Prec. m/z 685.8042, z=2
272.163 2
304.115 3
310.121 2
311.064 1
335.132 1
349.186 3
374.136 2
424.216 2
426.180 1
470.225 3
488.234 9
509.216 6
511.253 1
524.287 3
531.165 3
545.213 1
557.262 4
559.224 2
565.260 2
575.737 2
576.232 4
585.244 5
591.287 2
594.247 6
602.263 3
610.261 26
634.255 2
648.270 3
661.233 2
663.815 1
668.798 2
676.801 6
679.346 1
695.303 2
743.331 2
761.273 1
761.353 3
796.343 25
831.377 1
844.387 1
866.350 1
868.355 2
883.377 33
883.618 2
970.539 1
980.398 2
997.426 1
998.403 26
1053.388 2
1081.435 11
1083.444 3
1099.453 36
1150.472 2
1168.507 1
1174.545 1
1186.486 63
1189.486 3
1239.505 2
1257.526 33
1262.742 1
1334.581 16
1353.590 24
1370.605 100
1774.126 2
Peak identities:
y3: 349.186
y4: 509.216
y5: 610.261
y6: 796.343
y7: 883.377
y8: 998.403
y9: 1099.453
y10: 1186.486
y11: 1257.526
b3: 272.163
b5: 488.234
b7: 761.353
y7-NH3: 866.350
y8-H2O: 980.398
y9-H2O: 1081.435
y11-H2O: 1239.505
b5-H2O: 470.225
b6-H2O: 557.262
b7-H2O: 743.331
b8-H2O: 844.387
precursor-H2O++: 676.801
precursor: 1370.605
int(STD): 304.115
Rank 1: IASTDSWTC[Carbamidomethyl]SSR
Confidence in the match: firm
Next best: none found
PTMs: carbamidomethylation on C9
Molecular formula: C55H87N17O22S
Monoisotopic mass: 1369.5932 Da
Explained intensity: 77%
Bond coverage: 9 of 11
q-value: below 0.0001
Residues the ladder does not order: S10-R12

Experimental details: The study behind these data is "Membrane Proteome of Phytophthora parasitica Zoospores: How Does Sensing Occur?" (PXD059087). Sample organism: Phytophthora nicotianae. The sample: material: zoospore flagella membrane fraction; time: zoospore stage; medium: V8 liquid medium, then 2% water agar for 7 days, zoospores released in water; extract: membrane-enriched (Mem-PER), SDS-PAGE gel band in-gel tryptic digest. Enzyme used for proteolysis: trypsin. The instrument was timsTOF Pro.